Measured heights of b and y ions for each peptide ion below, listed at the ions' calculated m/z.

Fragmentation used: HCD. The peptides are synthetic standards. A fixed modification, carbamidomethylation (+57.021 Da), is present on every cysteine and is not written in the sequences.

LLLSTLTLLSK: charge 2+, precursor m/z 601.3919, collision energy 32
1088.693 <7> y10
975.608 <81> y9
862.524 <64> y8
775.492 <21> y7
742.471 <3> b7
674.445 <13> y6
561.361 <15> y5
528.339 <2> b5
488.308 <2> y9 2+
460.313 <9> y4
427.292 <2> b4
347.229 <11> y3
340.259 <7> b3
234.145 <11> y2
227.175 <100> b2
147.113 <3> y1

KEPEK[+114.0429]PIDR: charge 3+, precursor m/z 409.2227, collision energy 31
871.463 <2> y6
742.421 <3> y5
726.378 <2> b5
500.283 <100> y4
484.762 <6> y7 2+
484.240 <10> b4
412.219 <4> b6 2+
403.230 <14> y3
371.714 <3> y5 2+
363.693 <1> b5 2+
355.198 <4> b3
290.146 <12> y2
258.145 <6> b2
250.645 <17> y4 2+
175.119 <15> y1

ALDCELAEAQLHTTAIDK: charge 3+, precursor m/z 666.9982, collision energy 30
1410.759 <4> y13
1297.675 <23> y12
1226.638 <29> y11
1097.595 <27> y10
1026.558 <19> y9
907.933 <81> y16 2+
898.499 <23> y8
850.420 <34> y15 2+
785.415 <47> y7
770.404 <53> y14 2+
705.883 <91> y13 2+
676.319 <18> b12 2+
649.341 <100> y12 2+
648.356 <27> y6
613.822 <24> y11 2+
589.229 <25> b5
549.301 <25> y10 2+
547.309 <6> y5
449.753 <4> y8 2+
446.261 <10> y4
393.211 <4> y7 2+
375.224 <5> y3
300.155 <27> b3
262.140 <37> y2
185.128 <71> b2
147.113 <33> y1

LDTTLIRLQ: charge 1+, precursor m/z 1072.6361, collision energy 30
926.567 <10> b8
844.525 <100> y7
813.483 <20> b7
642.430 <3> y5
544.298 <12> b5
431.214 <6> b4
416.262 <5> y3
330.166 <3> b3
260.160 <3> y2

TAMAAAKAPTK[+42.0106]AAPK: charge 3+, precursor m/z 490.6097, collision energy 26
1024.615 <1> y10
953.578 <4> y9
825.483 <19> y8
754.446 <26> y7
716.376 <1> b8
684.887 <13> y14 2+
657.393 <2> y6
649.368 <100> y13 2+
583.848 <76> y12 2+
556.345 <1> y5
548.330 <39> y11 2+
512.811 <12> y10 2+
477.293 <9> y9 2+
413.245 <5> y8 2+
386.240 <2> y4
377.727 <4> y7 2+
375.170 <3> b4
315.203 <2> y3
304.133 <9> b3
244.166 <11> y2
173.092 <34> b2
147.113 <1> y1

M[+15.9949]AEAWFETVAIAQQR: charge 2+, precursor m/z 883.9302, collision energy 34
1619.818 <2> y14
1548.781 <10> y13
1419.738 <37> y12
1348.701 <56> y11
1162.621 <100> y10
1015.553 <63> y9
886.510 <46> y8
881.350 <2> b7
785.463 <25> y7
752.307 <5> b6
686.394 <50> y6
615.357 <23> y5
605.239 <12> b5
502.273 <47> y4
431.236 <12> y3
419.159 <37> b4
348.122 <74> b3
303.178 <8> y2
219.080 <79> b2
175.119 <15> y1

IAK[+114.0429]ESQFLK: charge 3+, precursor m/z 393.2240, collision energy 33
751.398 <100> y6
622.356 <57> y5
535.324 <11> y4
497.272 <11> y7 2+
427.266 <7> b3
407.265 <40> y3
386.203 <11> b6 2+
268.166 <4> y4 2+
260.197 <52> y2
204.136 <11> y3 2+
185.128 <23> b2
147.113 <91> y1